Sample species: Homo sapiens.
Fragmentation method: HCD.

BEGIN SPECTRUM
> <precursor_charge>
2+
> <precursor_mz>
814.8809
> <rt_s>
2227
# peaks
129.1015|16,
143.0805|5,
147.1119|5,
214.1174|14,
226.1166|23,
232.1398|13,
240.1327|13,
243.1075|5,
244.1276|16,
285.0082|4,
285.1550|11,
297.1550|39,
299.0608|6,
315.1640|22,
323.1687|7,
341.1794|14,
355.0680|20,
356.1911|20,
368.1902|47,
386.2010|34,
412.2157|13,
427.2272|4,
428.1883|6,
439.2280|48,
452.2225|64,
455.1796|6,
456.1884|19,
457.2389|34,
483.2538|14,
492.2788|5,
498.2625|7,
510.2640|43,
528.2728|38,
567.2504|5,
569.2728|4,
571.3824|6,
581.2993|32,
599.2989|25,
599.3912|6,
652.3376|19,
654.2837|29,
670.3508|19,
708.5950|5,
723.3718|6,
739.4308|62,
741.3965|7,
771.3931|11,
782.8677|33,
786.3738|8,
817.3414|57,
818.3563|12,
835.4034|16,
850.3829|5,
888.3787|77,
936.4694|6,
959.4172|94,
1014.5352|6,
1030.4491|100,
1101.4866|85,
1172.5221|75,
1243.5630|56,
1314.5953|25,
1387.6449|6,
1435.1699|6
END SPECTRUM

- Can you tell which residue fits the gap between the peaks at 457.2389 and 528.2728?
  The gap amounts to 71.0339; the matching residue is alanine (A) at residue mass 71.0371.

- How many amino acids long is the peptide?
  The peptide has 18 residues.

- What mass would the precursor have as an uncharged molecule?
  Neutral mass = 2 × (m/z − 1.00728) = 1627.747 Da.

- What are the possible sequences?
  AATAAAAAAAAYSDGYGR
Reliability: very high, 99%

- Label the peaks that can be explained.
  143.0805 -> b2 | 214.1174 -> AAA internal | 226.1166 -> b3-H2O | 232.1398 -> y2 | 244.1276 -> b3 | 285.1550 -> AAAA internal | 297.1550 -> b4-H2O | 315.1640 -> b4 | 368.1902 -> b5-H2O | 386.2010 -> b5 | 439.2280 -> b6-H2O | 452.2225 -> y4 | 457.2389 -> b6 | 510.2640 -> b7-H2O | 528.2728 -> b7 | 567.2504 -> y5 | 581.2993 -> b8-H2O | 652.3376 -> b9-H2O | 654.2837 -> y6 | 670.3508 -> b9 | 723.3718 -> b10-H2O | 741.3965 -> b10 | 817.3414 -> y7 | 888.3787 -> y8 | 959.4172 -> y9 | 1030.4491 -> y10 | 1101.4866 -> y11 | 1172.5221 -> y12 | 1243.5630 -> y13 | 1314.5953 -> y14

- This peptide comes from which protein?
  RNA binding protein fox-1 homolog 2 (RBFOX2, O43251), residues 338 to 355.

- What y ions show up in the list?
  y2, y4, y5, y6, y7, y8, y9, y10, y11, y12, y13 and y14.

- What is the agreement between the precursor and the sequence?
  The mass error is -7.2 ppm, as the calculated m/z is 814.8868.